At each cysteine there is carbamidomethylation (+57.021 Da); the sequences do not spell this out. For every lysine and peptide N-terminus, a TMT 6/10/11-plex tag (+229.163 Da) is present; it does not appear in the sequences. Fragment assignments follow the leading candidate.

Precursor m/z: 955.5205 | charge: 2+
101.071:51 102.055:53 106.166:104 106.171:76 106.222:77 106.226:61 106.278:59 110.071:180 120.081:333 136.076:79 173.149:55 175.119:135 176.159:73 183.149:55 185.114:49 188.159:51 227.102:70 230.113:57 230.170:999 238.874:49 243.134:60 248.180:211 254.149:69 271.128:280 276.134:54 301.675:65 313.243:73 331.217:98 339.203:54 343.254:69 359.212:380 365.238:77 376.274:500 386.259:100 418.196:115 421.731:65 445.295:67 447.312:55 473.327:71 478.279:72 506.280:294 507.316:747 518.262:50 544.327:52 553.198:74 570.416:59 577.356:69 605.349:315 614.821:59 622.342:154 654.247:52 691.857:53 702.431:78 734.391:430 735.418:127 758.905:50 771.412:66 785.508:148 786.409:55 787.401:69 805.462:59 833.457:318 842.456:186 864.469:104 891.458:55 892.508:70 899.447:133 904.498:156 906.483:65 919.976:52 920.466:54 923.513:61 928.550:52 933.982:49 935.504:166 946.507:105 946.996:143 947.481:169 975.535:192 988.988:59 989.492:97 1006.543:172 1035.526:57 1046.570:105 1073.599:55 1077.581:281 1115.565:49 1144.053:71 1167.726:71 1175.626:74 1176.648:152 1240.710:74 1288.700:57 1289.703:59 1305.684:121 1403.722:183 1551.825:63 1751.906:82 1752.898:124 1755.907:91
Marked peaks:
376.27  y1 +K
507.32  y2 +M
622.34  y3 +D
864.47  y5 +EL
935.50  y6 +A
1006.54  y7 +A
1077.58  y8 +A
1176.65  y9 +V
1305.68  y10 +E
1551.83  y12 +FV
359.21  b1 +E
506.28  b2 +F
605.35  b3 +V
734.39  b4 +E
833.46  b5 +V
904.50  b6 +A
975.54  b7 +A
1046.57  b8 +A
1288.70  b10 +EL
1403.72  b11 +D
331.22  a1
577.36  a3
805.46  a5
946.51  p-H2O(2+)
243.13  int(EL)
102.06  E immonium
120.08  F immonium
230.17  intact tag
1289.70  b10 M+1
Leading candidate: EFVEVAAAELDMK [confident]
Modified residues: only the fixed ones; Chemical formula: C80[13C]8H142N16[15N]2O26S; Calculated monoisotopic mass: 1909.0272 Da; Intensity explained: 54%; Backbone bonds with an ion: 11 of 12; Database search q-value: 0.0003; Neutral mass: 1909.026 Da; Residues whose order the peaks leave open: E9-L10

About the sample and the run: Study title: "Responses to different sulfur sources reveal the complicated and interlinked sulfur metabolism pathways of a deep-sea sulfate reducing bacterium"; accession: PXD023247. The sample was obtained from Oceanidesulfovibrio marinus. The sample: run type: fraction series; strain: CS1; material: cells. The protease here was trypsin. Spectra were recorded on Q Exactive Plus using HCD fragmentation.